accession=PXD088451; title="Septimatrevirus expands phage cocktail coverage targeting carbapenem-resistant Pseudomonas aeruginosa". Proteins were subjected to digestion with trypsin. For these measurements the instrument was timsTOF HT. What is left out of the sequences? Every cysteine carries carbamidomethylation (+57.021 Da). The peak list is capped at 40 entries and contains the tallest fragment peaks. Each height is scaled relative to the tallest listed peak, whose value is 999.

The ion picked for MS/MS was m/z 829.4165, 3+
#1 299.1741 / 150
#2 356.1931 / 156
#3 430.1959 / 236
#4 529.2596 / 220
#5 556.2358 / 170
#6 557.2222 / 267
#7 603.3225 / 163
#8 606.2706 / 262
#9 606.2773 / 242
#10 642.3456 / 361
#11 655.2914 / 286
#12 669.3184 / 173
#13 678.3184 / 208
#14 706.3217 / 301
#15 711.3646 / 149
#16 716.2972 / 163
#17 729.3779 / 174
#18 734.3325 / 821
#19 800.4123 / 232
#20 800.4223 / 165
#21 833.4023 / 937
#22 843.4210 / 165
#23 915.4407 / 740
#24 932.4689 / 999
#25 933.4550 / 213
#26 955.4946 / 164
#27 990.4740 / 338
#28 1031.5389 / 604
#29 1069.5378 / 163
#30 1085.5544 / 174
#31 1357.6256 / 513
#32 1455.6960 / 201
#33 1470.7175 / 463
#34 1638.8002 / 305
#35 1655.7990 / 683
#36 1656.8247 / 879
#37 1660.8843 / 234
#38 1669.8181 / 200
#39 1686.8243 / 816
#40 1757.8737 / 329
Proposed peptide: VNSEVLSAPATN[Deamidated]GDVVVVQTQDDK (confidence 0.70) or VNSEVLSAPATNGDVVVVQTQDDK with an M+1 precursor (confidence 0.05)
A deamidated peptide is hard to tell from a heavier isotope of the unmodified one.
Measured neutral mass: 2485.228 Da
Annotation, assuming the first:
* 606.2706 = y5
* 734.3325 = y6
* 833.4023 = y7
* 932.4689 = y8
* 1031.5389 = y9
* 1686.8243 = y16
* 1757.8737 = y17
* 430.1959 = b4
* 529.2596 = b5
* 642.3456 = b6
* 729.3779 = b7
* 800.4123 = b8
* 1069.5378 = b11
* 1455.6960 = b15
* 915.4407 = y8-NH3
* 1669.8181 = y16-NH3
* 711.3646 = b7-H2O
* 557.2222 = internal-PATN[Deamidated]GD